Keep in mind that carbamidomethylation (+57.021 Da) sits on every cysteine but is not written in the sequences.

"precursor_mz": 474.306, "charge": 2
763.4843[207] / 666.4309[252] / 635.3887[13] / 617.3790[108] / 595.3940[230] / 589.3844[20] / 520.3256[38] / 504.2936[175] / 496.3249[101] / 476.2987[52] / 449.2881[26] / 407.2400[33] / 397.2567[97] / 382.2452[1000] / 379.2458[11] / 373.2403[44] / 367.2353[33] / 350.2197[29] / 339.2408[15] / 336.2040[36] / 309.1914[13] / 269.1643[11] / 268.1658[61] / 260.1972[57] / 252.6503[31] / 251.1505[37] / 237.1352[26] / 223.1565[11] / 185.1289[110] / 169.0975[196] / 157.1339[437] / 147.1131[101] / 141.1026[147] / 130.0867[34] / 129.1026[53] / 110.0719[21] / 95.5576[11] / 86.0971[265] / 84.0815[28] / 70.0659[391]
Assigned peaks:
ion	m/z
y1	147.11
y2	260.20
y3	397.26
y4	496.32
y5	595.39
y6	666.43
y7	763.48
y7++	382.25
b2	185.13
y1-H2O	129.10
y1-NH3	130.09
y3-H2O	379.25
a2	157.13
PA-CO internal	141.10
PA internal	169.10
HI-CO internal	223.16
VH internal	237.14
HI internal	251.15
PAV internal	268.17
VVH internal	336.20
VHI internal	350.22
PAVV internal	367.24
AVVH internal	407.24
VVHI internal	449.29
PAVVH internal	504.29
PAVVHI internal	617.38
imm(P)	70.07
imm(K-NH3)	84.08
imm(L/I)	86.10
imm(H)	110.07
Candidates, best first: {"ALPAVVHIK": 0.99}
Mods: none
Elemental formula: C45H78N12O10
Calculated mass: 946.5964 Da
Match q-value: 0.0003
Taxon: Segatella baroniae
Stretches of unproven order: A1-L2

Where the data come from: The sample is from Segatella baroniae B14. Sample details: strain: B14; material: cells; medium: M2-B. Enzyme used for proteolysis: trypsin. Precursors were fragmented using HCD; instrument: Q Exactive HF.